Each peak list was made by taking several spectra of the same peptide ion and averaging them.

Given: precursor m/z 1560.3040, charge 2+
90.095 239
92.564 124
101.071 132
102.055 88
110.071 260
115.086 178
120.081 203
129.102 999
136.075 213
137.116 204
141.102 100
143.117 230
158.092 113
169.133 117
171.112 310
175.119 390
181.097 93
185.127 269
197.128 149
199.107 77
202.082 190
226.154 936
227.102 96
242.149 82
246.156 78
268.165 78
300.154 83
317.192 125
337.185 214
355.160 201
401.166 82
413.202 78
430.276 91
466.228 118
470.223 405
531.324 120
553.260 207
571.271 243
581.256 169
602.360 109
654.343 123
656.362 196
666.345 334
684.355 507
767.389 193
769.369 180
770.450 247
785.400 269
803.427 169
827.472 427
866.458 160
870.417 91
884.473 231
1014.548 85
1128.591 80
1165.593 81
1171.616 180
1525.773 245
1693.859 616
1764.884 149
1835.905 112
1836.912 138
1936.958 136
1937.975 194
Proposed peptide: AVEPKEDTITVTAAPAPQESAWGPAATIAAR
Conf.: confident, 99%
Lower-ranked matches: none found
Matched intensity: 43%; Cleavages seen: 17 of 30; Protein match: Ferrichrome outer membrane transporter/phage receptor (fhuA, P06971); Organism: Escherichia coli; Order taken from the database: A1-V2, P4-E6, I9-A13, P15-A16, P17-E19, S20-W22, P24-A25
Fragment annotation:
| m/z | ion |
|---|---|
| 1693.859 | y17 |
| 684.355 | int PKEDTI |
| 827.472 | y9 |
| 470.223 | int PKED |
| 175.119 | y1 |
| 171.112 | b2 |
| 770.450 | y8 |
| 1525.773 | y15 |
| 571.271 | int PKEDT |
| 143.117 | a2 |
| 337.185 | int APAP |
| 355.160 | int PQE |
| 1171.616 | y12 |
| 769.369 | b7 |
| 1764.884 | y18 |
| 101.071 | imm. Q |
| 317.192 | y3 |
| 654.343 | b6 |
| 531.324 | y5 |
| 158.092 | y1-NH3 |
| 602.360 | y6 |
| 870.417 | b8 |
| 430.276 | y4 |
| 102.055 | imm. E |
| 300.154 | b3 |
| 246.156 | y2 |

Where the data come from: Organism(s): Escherichia coli. Frag. method: HCD.